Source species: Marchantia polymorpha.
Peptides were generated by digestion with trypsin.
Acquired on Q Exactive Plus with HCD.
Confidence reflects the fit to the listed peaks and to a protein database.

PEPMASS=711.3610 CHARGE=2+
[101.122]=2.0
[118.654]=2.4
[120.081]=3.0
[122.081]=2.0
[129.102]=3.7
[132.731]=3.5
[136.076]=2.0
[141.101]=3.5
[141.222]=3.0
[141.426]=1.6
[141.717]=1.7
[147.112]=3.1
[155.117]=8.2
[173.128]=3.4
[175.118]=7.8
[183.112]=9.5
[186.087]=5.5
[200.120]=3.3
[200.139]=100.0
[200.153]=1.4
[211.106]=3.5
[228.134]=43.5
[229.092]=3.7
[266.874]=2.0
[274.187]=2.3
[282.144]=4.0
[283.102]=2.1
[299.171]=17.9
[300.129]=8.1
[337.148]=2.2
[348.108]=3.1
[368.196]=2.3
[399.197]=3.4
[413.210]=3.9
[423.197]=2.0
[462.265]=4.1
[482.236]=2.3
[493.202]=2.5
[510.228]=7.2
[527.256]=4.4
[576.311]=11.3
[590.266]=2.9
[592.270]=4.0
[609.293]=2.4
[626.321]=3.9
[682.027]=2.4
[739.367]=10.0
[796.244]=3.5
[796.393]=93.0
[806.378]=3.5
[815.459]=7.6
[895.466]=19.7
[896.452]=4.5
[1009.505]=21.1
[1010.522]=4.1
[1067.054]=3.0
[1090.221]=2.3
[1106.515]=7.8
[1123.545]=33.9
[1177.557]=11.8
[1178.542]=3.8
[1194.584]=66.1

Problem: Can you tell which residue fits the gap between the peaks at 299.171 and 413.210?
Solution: Gap: 114.039 | Match: asparagine (N) | Residue mass: 114.043

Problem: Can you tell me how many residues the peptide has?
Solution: A total of 13 residues.

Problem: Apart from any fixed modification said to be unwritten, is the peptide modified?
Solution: The answer is no.

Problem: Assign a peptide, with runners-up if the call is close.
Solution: NIANNVGYNSTVR
Chance of being right: 0.99
Could also be: nothing close

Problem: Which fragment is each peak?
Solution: y1 (175.118) | y2 (274.187) | y4 (462.265) | y5 (576.311) | y6 (739.367) | y7 (796.393) | y8 (895.466) | y9 (1009.505) | y10 (1123.545) | y11 (1194.584) | b2 (228.134) | b3 (299.171) | b4 (413.210) | b5 (527.256) | b6 (626.321) | y10-NH3 (1106.515) | y11-NH3 (1177.557) | b2-NH3 (211.106) | b3-NH3 (282.144) | b5-NH3 (510.228) | b6-NH3 (609.293) | a2 (200.139) | internal-AN (186.087) | internal-NN (229.092) | internal-ANN (300.129) | internal-ANNV (399.197) | Imm-Y (136.076)

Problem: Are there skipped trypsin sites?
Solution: None.

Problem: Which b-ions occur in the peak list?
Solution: b2, b3, b4, b5 and b6.